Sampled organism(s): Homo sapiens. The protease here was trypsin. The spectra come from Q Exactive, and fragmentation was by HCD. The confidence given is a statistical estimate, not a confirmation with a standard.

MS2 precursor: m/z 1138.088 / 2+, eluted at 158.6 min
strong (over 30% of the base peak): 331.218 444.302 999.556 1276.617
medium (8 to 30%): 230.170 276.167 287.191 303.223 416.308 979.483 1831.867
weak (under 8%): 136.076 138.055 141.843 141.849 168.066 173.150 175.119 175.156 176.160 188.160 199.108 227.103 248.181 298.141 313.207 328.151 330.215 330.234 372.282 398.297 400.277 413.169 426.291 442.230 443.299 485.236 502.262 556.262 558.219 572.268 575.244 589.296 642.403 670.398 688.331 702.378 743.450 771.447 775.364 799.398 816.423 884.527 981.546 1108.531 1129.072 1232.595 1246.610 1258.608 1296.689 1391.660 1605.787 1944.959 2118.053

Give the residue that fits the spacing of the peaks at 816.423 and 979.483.
Observed 163.060, residue mass 163.063, matched to tyrosine (Y).

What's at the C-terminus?
Arginine, R.

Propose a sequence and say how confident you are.
- (tmt)-TLPETLDPAEYNISPETR (prob. 0.99)

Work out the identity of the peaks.
175.119: y1
276.167: y2
502.262: y4
589.296: y5
702.378: y6
816.423: y7
979.483: y8
1108.531: y9
1276.617: y11
1605.787: y14
1831.867: y16
1944.959: y17
331.218: b1
444.302: b2
670.398: b4
771.447: b5
884.527: b6
999.556: b7
1296.689: b10
485.236: y4-NH3
572.268: y5-NH3
799.398: y7-NH3
1258.608: y11-H2O
426.291: b2-H2O
981.546: b7-H2O
303.223: a1
416.308: a2
642.403: a4
743.450: a5
199.108: internal-PE-CO
227.103: internal-PE
298.141: internal-PAE
328.151: internal-PET
413.169: internal-DPAE
556.262: internal-PETLD
575.244: internal-PAEYN
688.331: internal-PAEYNI
136.076: Imm-Y
230.170: whole tag

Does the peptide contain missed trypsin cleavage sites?
No missed cleavages.

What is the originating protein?
NADH dehydrogenase [ubiquinone] 1 beta subcomplex subunit 4 (NDUFB4, O95168), residues 13 to 30.

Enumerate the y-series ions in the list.
y1, y2, y4, y5, y6, y7, y8, y9, y11, y14, y16 and y17.

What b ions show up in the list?
b1, b2, b4, b5, b6, b7 and b10.